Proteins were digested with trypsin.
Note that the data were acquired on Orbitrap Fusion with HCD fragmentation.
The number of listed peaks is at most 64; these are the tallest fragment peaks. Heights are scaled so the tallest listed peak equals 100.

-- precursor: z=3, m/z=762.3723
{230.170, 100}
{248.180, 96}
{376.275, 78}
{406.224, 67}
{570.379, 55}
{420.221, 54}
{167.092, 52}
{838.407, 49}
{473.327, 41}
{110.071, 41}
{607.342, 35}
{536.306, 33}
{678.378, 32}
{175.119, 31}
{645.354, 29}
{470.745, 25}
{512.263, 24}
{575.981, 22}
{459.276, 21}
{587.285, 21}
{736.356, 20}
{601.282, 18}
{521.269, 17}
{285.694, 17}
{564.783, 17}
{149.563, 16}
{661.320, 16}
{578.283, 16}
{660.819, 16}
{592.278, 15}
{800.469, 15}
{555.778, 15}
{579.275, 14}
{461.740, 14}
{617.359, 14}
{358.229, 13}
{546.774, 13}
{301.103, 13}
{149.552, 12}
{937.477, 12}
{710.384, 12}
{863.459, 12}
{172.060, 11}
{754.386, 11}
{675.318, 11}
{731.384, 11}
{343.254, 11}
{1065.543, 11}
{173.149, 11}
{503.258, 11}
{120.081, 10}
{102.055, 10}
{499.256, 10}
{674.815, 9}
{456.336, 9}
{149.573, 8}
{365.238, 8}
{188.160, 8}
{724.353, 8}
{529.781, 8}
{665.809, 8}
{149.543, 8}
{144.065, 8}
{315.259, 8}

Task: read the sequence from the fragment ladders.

The neutral mass calculated from the precursor m/z 762.3723 and charge 3+ is 2284.095 Da.

The y ladder begins at 19.018 (water plus a proton) and is read from the C-terminus:
y1 376.275: +357.257 = K(+229.16)
y2 536.306: +160.031 = C(+57.02)
y3 607.342: +71.036 = A
y4 678.378: +71.036 = A
y5 838.407: +160.029 = C(+57.02)
y6 937.477: +99.070 = V
What is left from the last y ion to MH+: 1347.63 = an open gap

We read the b series from the N-terminus, starting from a proton (1.007):
b1 358.229: +357.222 = Q with the terminal +229.16
b2 459.276: +101.047 = T
b3 645.354: +186.078 = W

Joining the ladders at b 645.354 and y 937.477: 703.28 = an open gap

These steps get as far as (+229.16)-QTW(703.28 Da)VC(+57.02)AAC(+57.02)K(+229.16), leaving the gaps open.

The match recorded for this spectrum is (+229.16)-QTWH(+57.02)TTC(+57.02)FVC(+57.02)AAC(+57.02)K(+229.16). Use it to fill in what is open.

The gap of 703.28 is H(+57.02)TTC(+57.02)F, calculated 703.275.
The peptide's calculated mass is 2284.096 Da.

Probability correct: 0.90
Fragment ions: cleaved tag = 230.170 | y1 = 376.275 | b4(2+) = 420.221 | y5 = 838.407 | immonium H = 110.071 | y3 = 607.342 | y2 = 536.306 | y4 = 678.378 | b3 = 645.354 | b5(2+) = 470.745 | b6-18(2+) = 512.263 | b2 = 459.276 | b7(2+) = 601.282 | b6(2+) = 521.269 | b7-18(2+) = 592.278 | b5-18(2+) = 461.740 | a3 = 617.359 | b1 = 358.229 | y6 = 937.477 | b8(2+) M+1 = 675.318 | immonium F = 120.081 | b8(2+) = 674.815 | b9(2+) = 724.353 | b8-18(2+) = 665.809